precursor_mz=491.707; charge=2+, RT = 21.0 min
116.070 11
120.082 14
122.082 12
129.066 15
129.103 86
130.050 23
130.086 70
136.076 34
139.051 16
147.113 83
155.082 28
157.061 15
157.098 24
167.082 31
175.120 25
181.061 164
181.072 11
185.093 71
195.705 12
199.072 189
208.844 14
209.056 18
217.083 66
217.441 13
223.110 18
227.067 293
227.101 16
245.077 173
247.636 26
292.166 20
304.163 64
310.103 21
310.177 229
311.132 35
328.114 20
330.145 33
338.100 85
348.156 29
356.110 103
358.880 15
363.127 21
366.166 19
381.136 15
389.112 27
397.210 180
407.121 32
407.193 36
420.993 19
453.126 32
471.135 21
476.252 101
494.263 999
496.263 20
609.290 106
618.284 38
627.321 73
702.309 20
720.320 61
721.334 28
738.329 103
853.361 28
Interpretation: EDEDPSYK (99%)
Bonds covered: 7 of 7
Observed mass: 981.399 Da
Order not shown by the fragments: none
Peaks accounted for: y1-H2O at 129.103 | y1-NH3 at 130.086 | imm Y at 136.076 | y1 at 147.113 | int. PS-CO at 157.098 | int. PS-H2O at 167.082 | int. PS at 185.093 | a2 at 217.083 | b2-H2O at 227.067 | b2 at 245.077 | y4²⁺ at 247.636 | y2-H2O at 292.166 | y2 at 310.177 | int. PSY-H2O at 330.145 | int. PSY at 348.156 | b3-H2O at 356.110 | y3 at 397.210 | b4-H2O at 471.135 | y4-H2O at 476.252 | y4 at 494.263 | y5 at 609.290 | y6-H2O at 720.320 | y6 at 738.329 | y7 at 853.361

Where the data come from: Biological source: Homo sapiens. Fragmentation: HCD.